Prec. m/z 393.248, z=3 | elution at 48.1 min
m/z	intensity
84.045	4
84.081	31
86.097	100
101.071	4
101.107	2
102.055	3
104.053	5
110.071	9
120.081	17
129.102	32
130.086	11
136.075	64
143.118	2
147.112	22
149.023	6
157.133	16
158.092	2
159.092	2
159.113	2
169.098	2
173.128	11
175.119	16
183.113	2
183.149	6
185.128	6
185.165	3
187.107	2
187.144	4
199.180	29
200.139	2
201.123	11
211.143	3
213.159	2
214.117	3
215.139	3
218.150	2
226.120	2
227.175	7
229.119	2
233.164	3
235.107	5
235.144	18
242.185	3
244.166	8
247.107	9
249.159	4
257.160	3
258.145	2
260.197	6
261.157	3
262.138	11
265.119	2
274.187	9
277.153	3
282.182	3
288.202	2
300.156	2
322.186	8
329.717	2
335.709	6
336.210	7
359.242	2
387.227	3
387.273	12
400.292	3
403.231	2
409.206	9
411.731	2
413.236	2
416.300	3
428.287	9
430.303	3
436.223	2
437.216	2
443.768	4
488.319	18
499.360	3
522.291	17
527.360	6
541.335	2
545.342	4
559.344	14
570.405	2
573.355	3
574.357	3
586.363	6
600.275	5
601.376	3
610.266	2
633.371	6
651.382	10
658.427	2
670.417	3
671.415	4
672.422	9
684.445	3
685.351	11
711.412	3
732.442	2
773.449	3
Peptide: KLSVVYTIVR
Probability: 99%
Alternatives: none
Modified residues: none; Share of listed intensity explained: 39%; Backbone bonds with an ion: 7 of 9; Protein match: Thioredoxin domain-containing protein (A0A7M7LMU8); Location: 742-751; Organism: Nasonia vitripennis; Precursor neutral mass: 1176.722 Da; Residues whose order the peaks leave open: K1-L2, S3-V4
Assignments:
84.081 imm(K-NH3)
86.097 imm(L/I)
101.107 a1
136.075 imm(Y)
158.092 y1-NH3
175.119 y1
242.185 b2
257.160 y2-NH3
274.187 y2
387.273 y3
400.292 a4
428.287 b4
488.319 y4
499.360 a5
527.360 b5
633.371 y5-H2O
651.382 y5
732.442 y6-H2O
773.449 b7-H2O

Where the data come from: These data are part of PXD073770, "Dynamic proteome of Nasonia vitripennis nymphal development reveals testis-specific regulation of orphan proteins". The sample analysed here came from Nasonia vitripennis. Protease for the digest: trypsin. Data acquired on Q Exactive HF.